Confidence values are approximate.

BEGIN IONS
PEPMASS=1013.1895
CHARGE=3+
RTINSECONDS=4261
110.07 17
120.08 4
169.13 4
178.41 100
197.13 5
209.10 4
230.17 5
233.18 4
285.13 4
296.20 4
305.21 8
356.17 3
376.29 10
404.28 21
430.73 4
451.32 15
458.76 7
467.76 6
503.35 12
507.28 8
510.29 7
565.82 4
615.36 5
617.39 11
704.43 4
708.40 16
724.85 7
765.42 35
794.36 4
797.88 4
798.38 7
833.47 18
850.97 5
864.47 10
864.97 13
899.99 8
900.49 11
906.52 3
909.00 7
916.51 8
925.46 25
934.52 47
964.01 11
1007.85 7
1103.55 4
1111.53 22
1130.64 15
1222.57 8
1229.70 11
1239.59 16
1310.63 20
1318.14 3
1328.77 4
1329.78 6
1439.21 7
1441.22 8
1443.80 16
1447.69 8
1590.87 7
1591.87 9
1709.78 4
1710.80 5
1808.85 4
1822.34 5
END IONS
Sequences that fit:
1. (tmtpro)-VVNSETPVVVDFHAQWC(cam)GPC(cam)K(tmtpro) (99%)
PTMs: a TMTpro tag on the N-terminus, carbamidomethylation on C17, carbamidomethylation on C20 and a TMTpro tag on K21
Chemical formula: C123[13C]14H211N31[15N]4O38S2
Intensity explained: 72%
Backbone bonds with an ion: 18 of 20
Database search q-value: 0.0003
Protein match: Thioredoxin, mitochondrial (TXN2, Q99757)
Protein positions: 74-94
Species: Homo sapiens
Order not shown by the fragments: P7-V8, P19-C20
Marked peaks:
451.32 y1 +K(tmtpro)
708.40 y3 +PC(cam)
765.42 y4 +G
925.46 y5 +C(cam)
1111.53 y6 +W
1239.59 y7 +Q
1310.63 y8 +A
1447.69 y9 +H
797.88 y10^2 +F
1709.78 y11 +D
1808.85 y12 +V
404.28 b1 +(tmtpro)-V
503.35 b2 +V
617.39 b3 +N
704.43 b4 +S
833.47 b5 +E
934.52 b6 +T
1130.64 b8 +PV
1229.70 b9 +V
1328.77 b10 +V
1443.80 b11 +D
1590.87 b12 +F
864.47 b13^2 +H
899.99 b14^2 +A
964.01 b15^2 +Q
1222.57 y7-NH3
916.51 b6-H2O
376.29 a1
906.52 a6
169.13 int PV-CO
197.13 int PV
209.10 int HA
285.13 int FH
296.20 int PVV
356.17 int FHA
510.29 int PVVVD
110.07 H immonium
120.08 F immonium
305.21 tag ion
798.38 y10^2 isotope
864.97 b13^2 isotope
900.49 b14^2 isotope
1329.78 b10 isotope
1591.87 b12 isotope
1710.80 y11 isotope

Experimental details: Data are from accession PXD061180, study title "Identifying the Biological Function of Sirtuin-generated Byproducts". Source organism: Homo sapiens. Experimental condition: strain: HCT116; material: cell lysate; extract: soluble fraction after 48-58 °C heat gradient; multiplexed treatments: water control, O-acetyl-ADP-ribose, ADP-ribose, nicotinamide, NAD, AMP (1 mM each). The peptides result from digestion with trypsin. Instrument: Orbitrap Fusion Lumos; fragmentation: HCD.